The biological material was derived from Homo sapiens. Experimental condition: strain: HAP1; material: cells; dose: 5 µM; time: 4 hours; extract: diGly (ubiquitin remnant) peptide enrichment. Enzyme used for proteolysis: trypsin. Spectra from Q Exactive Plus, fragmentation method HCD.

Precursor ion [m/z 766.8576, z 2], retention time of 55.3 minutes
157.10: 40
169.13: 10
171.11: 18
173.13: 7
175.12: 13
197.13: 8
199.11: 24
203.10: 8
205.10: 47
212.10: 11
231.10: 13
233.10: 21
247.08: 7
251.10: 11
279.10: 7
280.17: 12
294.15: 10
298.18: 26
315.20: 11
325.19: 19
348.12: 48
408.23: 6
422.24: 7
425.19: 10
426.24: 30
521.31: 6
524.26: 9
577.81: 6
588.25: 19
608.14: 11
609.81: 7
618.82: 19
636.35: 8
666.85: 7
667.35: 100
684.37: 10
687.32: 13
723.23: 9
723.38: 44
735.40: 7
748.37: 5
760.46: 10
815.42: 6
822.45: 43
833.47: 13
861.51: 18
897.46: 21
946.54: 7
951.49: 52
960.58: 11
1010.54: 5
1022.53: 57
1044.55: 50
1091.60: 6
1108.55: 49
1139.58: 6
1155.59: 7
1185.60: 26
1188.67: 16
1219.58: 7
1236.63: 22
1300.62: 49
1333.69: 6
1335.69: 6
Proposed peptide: TMDYAEVSNTFVR
Confidence in the match: 99%
Modified residues: none | Elemental formula: C66H101N17O23S | Theoretical neutral mass: 1531.6977 Da | Intensity explained: 34% | Bond coverage: 8 of 12 | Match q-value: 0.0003 | Species: Homo sapiens | Neutral mass: 1531.701 Da
Matched peaks: y1+ 175.12, y5+ 636.35, y6+ 723.38, y7+ 822.45, y8+ 951.49, y9+ 1022.53, y10+ 1185.60, y11+ 1300.62, b2+ 233.10, b3+ 348.12, a2+ 205.10
Probable second peptide in the scan: TPVQPNPIVYMM[+15.9949]K (2+, m/z 767.40): b2+ 199.11, y2+ 294.15, b3+ 298.18, y3+ 425.19, b4+ 426.24, y4+ 588.25, y5+ 687.32, y7+ 897.46, b9+ 946.54, y9+ 1108.55